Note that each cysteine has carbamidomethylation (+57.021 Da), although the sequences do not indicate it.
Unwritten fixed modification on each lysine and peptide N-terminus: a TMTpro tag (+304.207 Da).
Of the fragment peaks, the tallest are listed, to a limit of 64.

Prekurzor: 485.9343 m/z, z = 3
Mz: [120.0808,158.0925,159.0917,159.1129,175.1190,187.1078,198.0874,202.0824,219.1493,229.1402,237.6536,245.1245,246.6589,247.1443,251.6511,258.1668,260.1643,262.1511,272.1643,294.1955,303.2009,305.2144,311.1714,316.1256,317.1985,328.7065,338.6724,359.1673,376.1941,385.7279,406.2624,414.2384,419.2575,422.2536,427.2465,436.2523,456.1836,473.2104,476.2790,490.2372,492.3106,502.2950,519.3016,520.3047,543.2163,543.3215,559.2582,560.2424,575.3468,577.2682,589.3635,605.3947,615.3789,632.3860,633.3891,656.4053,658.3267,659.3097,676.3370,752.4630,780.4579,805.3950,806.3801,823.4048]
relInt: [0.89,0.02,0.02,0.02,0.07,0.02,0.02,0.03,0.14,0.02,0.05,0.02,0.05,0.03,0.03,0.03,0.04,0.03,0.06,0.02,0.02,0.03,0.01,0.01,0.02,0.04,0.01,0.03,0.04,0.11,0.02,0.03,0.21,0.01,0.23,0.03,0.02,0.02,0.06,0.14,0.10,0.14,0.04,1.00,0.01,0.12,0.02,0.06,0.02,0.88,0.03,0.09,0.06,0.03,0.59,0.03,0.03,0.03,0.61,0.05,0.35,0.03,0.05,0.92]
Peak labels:
175.1190	y1+ +R
262.1511	y2+ +S
376.1941	y3+ +N
490.2372	y4+ +N
577.2682	y5+ +S
676.3370	y6+ +V
338.6724	y6++
823.4048	y7+ +F
419.2575	b1+ +N
520.3047	b2+ +T
633.3891	b3+ +L
780.4579	b4+ +F
158.0925	y1-NH3+
245.1245	y2-NH3+
359.1673	y3-NH3+
473.2104	y4-NH3+
559.2582	y5-H2O+
560.2424	y5-NH3+
658.3267	y6-H2O+
659.3097	y6-NH3+
805.3950	y7-H2O+
806.3801	y7-NH3+
502.2950	b2-H2O+
615.3789	b3-H2O+
492.3106	a2+
605.3947	a3+
752.4630	a4+
159.1129	internal VS-CO
187.1078	internal VS
202.0824	internal SN
219.1493	internal FV-CO
247.1443	internal FV
316.1256	internal SNN
120.0808	F immonium
305.2144	tag ion
Call: NTLFVSNNSR, confident
Modifications: only the fixed ones
Calculated mass: 1454.7802 Da
Bonds covered: 9 of 9
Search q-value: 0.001
Protein match: Chronophin (Pdxp, P60487)
Organism: Mus musculus

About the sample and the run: Species: Mus musculus. Experimental condition: extract: streptavidin-enriched biotinylated proteins; fraction: fraction 9. Enzyme: trypsin. Fragmentation type: HCD.